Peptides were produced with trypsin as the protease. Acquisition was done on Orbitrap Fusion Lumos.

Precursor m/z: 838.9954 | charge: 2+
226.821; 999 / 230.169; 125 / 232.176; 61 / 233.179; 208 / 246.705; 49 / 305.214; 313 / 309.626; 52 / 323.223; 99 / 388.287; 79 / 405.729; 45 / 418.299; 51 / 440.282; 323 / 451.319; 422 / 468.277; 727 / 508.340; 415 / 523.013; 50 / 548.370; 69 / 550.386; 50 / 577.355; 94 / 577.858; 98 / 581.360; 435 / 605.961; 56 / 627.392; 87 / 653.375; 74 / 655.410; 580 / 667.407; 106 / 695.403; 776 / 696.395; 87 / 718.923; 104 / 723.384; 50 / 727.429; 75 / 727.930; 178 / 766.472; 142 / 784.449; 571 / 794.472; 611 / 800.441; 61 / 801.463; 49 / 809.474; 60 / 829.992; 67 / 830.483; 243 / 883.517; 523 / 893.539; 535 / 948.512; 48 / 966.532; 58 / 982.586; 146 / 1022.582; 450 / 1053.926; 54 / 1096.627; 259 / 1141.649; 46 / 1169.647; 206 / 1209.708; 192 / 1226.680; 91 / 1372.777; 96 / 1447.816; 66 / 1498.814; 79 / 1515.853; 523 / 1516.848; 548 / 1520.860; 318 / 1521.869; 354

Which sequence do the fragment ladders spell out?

With m/z 838.9954 and charge 2+, the precursor has a neutral mass of 1675.976 Da.

y series, reading in from the C-terminus, initial value water plus a proton (19.018):
y1 451.319: +432.301 = K(+304.21)
y2 508.340: +57.021 = G
y3 655.410: +147.070 = F
y4 784.449: +129.039 = E
y5 883.517: +99.068 = V
y6 982.586: +99.069 = V
y7 1096.627: +114.041 = N
y8 1209.708: +113.081 = L/I
Gap between the last y ion and the whole peptide (MH+): 467.28 = Y with the terminal +304.21

The b series goes from the N-terminus, and its starting value is a proton (1.007):
b1 468.277: +467.270 = Y with the terminal +304.21
b2 581.360: +113.083 = L/I
b3 695.403: +114.043 = N
b4 794.472: +99.069 = V
b5 893.539: +99.067 = V
b6 1022.582: +129.043 = E
b7 1169.647: +147.065 = F
b8 1226.680: +57.033 = G
MH+ less water exceeds the last b ion by 432.29, corresponding to K(+304.21)

The peptide [TMTpro]-YLNVVEFGK[TMTpro] is the match, with a theoretical mass of 1675.979 Da. The steps do not tell L from I, so the letters chosen there are not shown by the ladders.

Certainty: 99%
Annotated peaks:
- y1, 451.319
- y2, 508.340
- y3, 655.410
- y4, 784.449
- y5, 883.517
- y6, 982.586
- y7, 1096.627
- y8, 1209.708
- b1, 468.277
- b2, 581.360
- b3, 695.403
- b4, 794.472
- b5, 893.539
- b6, 1022.582
- b7, 1169.647
- b8, 1226.680
- a1, 440.282
- a3, 667.407
- a4, 766.472
- a7, 1141.649
- precursor-H2O 2+, 829.992
- precursor-NH3 2+, 830.483
- tag ion, 305.214